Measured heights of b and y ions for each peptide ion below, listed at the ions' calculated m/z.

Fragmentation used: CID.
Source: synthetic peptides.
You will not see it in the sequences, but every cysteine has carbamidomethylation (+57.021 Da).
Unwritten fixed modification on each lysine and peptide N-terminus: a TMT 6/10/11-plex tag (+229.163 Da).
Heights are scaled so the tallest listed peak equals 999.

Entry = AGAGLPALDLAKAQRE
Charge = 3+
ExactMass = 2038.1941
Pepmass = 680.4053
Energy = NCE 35
m/z | Abundance | Ion
:-: | :-: | :-:
301.207 | 30 | b1
304.162 | 10 | y2
358.229 | 20 | b2
429.266 | 50 | b3
430.761 | 20 | y5²⁺
432.220 | 20 | y3
466.280 | 20 | y6²⁺
486.287 | 110 | b4
503.257 | 40 | y4
522.822 | 999 | y7²⁺
580.335 | 30 | y8²⁺
599.371 | 310 | b5
696.424 | 10 | b6
720.922 | 120 | y11²⁺
767.461 | 80 | b7
768.979 | 130 | b12²⁺
777.464 | 30 | y12²⁺
804.498 | 90 | b13²⁺
805.975 | 50 | y13²⁺
841.494 | 40 | y14²⁺
860.515 | 40 | y5
868.527 | 40 | b14²⁺
870.004 | 170 | y15²⁺
880.545 | 30 | b8
931.552 | 50 | y6
995.572 | 350 | b9
1044.636 | 40 | y7
1108.656 | 10 | b10
1159.663 | 30 | y8
1440.837 | 40 | y11
END

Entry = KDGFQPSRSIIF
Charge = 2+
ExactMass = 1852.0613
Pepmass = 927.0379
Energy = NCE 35
m/z | Abundance | Ion
:-: | :-: | :-:
587.428 | 120 | b1
609.848 | 10 | b7²⁺
687.898 | 160 | b8²⁺
702.455 | 999 | b2
722.420 | 220 | y6
731.414 | 180 | b9²⁺
759.477 | 20 | b3
787.956 | 589 | b10²⁺
819.472 | 220 | y7
844.498 | 719 | b11²⁺
906.545 | 70 | b4
947.531 | 20 | y8
1034.604 | 220 | b5
1094.599 | 20 | y9
1151.621 | 979 | y10
1218.688 | 10 | b7
1266.648 | 100 | y11
END

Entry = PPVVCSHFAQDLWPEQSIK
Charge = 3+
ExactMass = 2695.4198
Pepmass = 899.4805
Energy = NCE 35
m/z | Abundance | Ion
:-: | :-: | :-:
376.276 | 80 | y1
465.777 | 20 | y6²⁺
489.360 | 50 | y2
503.771 | 40 | b7²⁺
523.344 | 20 | b3
558.816 | 20 | y7²⁺
576.392 | 60 | y3
577.305 | 110 | b8²⁺
612.823 | 50 | b9²⁺
622.413 | 30 | b4
676.853 | 80 | b10²⁺
704.450 | 60 | y4
734.366 | 460 | b11²⁺
736.901 | 10 | y10²⁺
782.443 | 50 | b5
790.908 | 829 | b12²⁺
833.493 | 40 | y5
845.954 | 20 | y12²⁺
869.475 | 180 | b6
883.948 | 200 | b13²⁺
914.483 | 10 | y13²⁺
930.546 | 999 | y6
932.474 | 150 | b14²⁺
996.996 | 20 | b15²⁺
1006.534 | 50 | b7
1061.025 | 30 | b16²⁺
1104.541 | 30 | b17²⁺
1116.625 | 210 | y7
1153.603 | 50 | b8
1161.083 | 20 | b18²⁺
1185.609 | 10 | y18²⁺
1224.640 | 20 | b9
1229.709 | 60 | y8
1344.736 | 30 | y9
1472.795 | 10 | y10
1543.832 | 20 | y11
1580.809 | 20 | b12
1766.889 | 20 | b13
END

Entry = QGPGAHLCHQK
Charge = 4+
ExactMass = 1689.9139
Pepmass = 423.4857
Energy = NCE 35
m/z | Abundance | Ion
:-: | :-: | :-:
252.671 | 166 | y2²⁺
267.813 | 30 | y4³⁺
305.508 | 30 | y5³⁺
321.200 | 151 | y3²⁺
358.229 | 136 | b1
374.873 | 424 | y7³⁺
376.276 | 999 | y1
389.214 | 469 | b6²⁺
393.880 | 212 | y8³⁺
396.536 | 605 | b9³⁺
401.216 | 863 | y4²⁺
415.250 | 636 | b2
439.222 | 833 | b10³⁺
445.756 | 772 | b7²⁺
457.758 | 424 | y5²⁺
504.334 | 363 | y2
512.303 | 288 | b3
526.287 | 726 | y6²⁺
561.806 | 106 | y7²⁺
569.324 | 303 | b4
590.316 | 348 | y8²⁺
594.301 | 878 | b9²⁺
638.843 | 61 | y9²⁺
640.362 | 318 | b5
641.393 | 151 | y3
658.330 | 15 | b10²⁺
667.353 | 30 | y10²⁺
777.421 | 30 | b6
801.424 | 30 | y4
890.505 | 15 | b7
1050.535 | 15 | b8
END

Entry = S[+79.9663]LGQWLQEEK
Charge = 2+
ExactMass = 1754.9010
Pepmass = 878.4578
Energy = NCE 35
m/z | Abundance | Ion
:-: | :-: | :-:
376.276 | 599 | y1
397.169 | 190 | b1
505.318 | 659 | y2
510.253 | 20 | b2
567.274 | 200 | b3
623.835 | 30 | y8²⁺
634.361 | 569 | y3
680.377 | 30 | y9²⁺
695.333 | 480 | b4
762.419 | 779 | y4
881.412 | 60 | b5
994.496 | 410 | b6
1061.583 | 999 | y6
1122.555 | 300 | b7
1189.641 | 210 | y7
1246.663 | 659 | y8
1251.597 | 240 | b8
1359.747 | 509 | y9
1380.640 | 270 | b9
END

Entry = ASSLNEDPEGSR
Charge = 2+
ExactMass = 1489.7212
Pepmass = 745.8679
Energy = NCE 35
m/z | Abundance | Ion
:-: | :-: | :-:
301.207 | 20 | b1
319.172 | 70 | y3
388.239 | 10 | b2
475.271 | 20 | b3
545.268 | 889 | y5
588.355 | 20 | b4
660.295 | 30 | y6
702.398 | 20 | b5
831.441 | 60 | b6
903.380 | 10 | y8
946.468 | 999 | b7
1172.563 | 40 | b9
1190.528 | 20 | y11
END